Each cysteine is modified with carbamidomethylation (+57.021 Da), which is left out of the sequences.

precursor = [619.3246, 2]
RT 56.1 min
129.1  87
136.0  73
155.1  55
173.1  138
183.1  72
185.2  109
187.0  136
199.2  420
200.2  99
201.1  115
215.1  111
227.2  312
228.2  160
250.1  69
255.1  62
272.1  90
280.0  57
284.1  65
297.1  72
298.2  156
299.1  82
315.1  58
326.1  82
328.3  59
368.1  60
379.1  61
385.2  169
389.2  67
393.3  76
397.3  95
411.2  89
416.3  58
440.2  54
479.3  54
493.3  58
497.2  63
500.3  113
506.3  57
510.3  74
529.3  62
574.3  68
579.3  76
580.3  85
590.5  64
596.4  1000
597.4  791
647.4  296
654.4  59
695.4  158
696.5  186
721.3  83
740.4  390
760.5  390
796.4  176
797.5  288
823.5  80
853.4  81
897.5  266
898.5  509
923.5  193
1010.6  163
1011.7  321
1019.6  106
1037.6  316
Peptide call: VTNYIFDSLR[Label:13C(6)15N(4)] - 99%
Modifications: a heavy SILAC label on R10
Species: Homo sapiens
Neutral mass: 1236.635 Da
Order not fixed by the main ion series: V1-T2, S8-L9
Matched peaks: 760.5: y6 | 1037.6: y8 | 647.4: y5 | 923.5: y7 | 385.2: y3 | 298.2: y2 or b3-NH3 | 173.1: a2 | 201.1: b2 | 500.3: y4 | 185.2: y1 | 1019.6: y8-H2O | 721.3: b6-NH3 | 853.4: b7 | 510.3: y8-H2O++ | 136.0: Imm-Y | 183.1: b2-H2O | 297.1: b3-H2O | 574.3: b5-NH3

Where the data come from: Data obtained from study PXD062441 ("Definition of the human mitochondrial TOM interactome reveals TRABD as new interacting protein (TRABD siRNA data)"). Sample origin: Homo sapiens. Sample details: strain: HEK293 Flp-In T-REx; material: whole cell lysate; medium: SILAC DMEM high glucose with 10% dialyzed FBS; time: 72 h after siRNA transfection; silac mix: TRABD siRNA versus non-targeting siRNA. The protease here was trypsin. The instrument was Orbitrap Ascend, and the fragmentation method was HCD. Expect fragment mass errors of up to 0.5 m/z.